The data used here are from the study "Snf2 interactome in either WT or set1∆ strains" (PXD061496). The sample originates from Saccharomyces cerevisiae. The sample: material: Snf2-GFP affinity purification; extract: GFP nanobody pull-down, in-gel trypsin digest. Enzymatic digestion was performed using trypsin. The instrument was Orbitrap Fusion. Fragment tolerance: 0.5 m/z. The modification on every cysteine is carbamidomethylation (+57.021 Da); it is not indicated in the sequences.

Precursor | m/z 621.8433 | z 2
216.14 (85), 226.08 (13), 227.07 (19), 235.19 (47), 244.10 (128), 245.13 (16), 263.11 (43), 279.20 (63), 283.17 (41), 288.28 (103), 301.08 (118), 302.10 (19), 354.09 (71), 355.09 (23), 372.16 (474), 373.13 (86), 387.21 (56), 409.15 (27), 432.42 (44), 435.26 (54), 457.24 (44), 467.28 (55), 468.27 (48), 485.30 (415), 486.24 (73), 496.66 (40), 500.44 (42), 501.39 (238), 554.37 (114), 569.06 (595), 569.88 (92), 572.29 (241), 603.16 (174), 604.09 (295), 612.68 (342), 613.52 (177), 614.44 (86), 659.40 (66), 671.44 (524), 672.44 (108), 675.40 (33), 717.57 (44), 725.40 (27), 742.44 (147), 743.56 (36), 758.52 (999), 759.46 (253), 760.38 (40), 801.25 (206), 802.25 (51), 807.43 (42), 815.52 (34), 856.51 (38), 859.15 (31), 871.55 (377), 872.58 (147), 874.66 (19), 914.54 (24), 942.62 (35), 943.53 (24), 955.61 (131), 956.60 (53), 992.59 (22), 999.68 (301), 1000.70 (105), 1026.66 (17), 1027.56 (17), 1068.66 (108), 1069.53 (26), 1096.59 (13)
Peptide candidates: {"RSEQGILNTPK": "fair, 75%", "anything else": "speculative, 25%"}
Neutral mass: 1241.672 Da
Peaks accounted for:
* 572.29 = y5
* 742.44 = y7
* 372.16 = y7^2
* 999.68 = y9
* 501.39 = b4
* 671.44 = b6
* 1096.59 = b10
* 554.37 = y5-18
* 725.40 = y7-17
* 216.14 = a2
* 244.10 = b2 or y2
* 1068.66 = y10-18 or a10
* 612.68 = precursor-18^2
* 672.44 = b6 M+1
* 743.56 = y7 M+1
* 1000.70 = y9 M+1